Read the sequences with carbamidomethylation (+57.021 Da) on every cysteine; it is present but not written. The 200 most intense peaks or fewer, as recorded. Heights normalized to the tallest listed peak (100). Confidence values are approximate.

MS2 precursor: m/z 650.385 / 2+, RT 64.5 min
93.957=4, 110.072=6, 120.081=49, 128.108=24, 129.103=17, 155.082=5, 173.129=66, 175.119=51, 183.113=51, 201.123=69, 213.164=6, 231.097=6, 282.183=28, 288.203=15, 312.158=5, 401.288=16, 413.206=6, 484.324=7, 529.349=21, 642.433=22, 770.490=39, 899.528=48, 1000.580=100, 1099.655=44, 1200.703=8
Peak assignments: 173.129 a2, 175.119 y1, 183.113 b2-H2O, 201.123 b2, 231.097 int TE, 282.183 b3-H2O, 288.203 y2, 401.288 y3, 529.349 y4, 642.433 y5, 770.490 y6, 899.528 y7, 1000.580 y8, 1099.655 y9, 1200.703 y10
Call: VTVTEQLQLIR (very strong, 99%)
Cleavages seen: 10 of 10 | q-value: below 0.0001 | Neutral mass: 1298.755 Da | Order not fixed by the main ion series: none

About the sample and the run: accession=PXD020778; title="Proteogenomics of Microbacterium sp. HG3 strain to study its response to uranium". The material is from Microbacterium sp. Sample conditions: strain: HG3. Peptides were generated by digestion with trypsin. The spectra were recorded on Q Exactive HF.